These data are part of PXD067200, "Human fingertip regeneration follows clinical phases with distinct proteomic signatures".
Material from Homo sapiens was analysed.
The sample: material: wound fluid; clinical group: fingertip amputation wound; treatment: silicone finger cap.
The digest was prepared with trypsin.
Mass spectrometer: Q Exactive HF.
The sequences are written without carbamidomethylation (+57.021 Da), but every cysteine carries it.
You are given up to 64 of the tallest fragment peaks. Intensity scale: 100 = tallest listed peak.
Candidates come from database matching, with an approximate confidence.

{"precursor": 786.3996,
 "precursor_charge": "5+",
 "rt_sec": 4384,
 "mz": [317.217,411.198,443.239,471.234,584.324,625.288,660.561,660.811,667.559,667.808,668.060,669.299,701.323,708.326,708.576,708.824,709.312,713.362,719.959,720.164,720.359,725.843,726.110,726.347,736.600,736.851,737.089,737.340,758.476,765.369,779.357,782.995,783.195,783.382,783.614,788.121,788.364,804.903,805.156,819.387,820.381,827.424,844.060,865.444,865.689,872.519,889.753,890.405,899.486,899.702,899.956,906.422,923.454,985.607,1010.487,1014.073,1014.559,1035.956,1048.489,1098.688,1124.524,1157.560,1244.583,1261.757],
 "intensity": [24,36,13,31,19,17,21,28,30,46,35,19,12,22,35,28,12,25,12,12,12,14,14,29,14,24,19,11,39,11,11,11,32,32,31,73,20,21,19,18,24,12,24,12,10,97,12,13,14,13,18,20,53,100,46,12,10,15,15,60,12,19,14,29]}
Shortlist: no confident match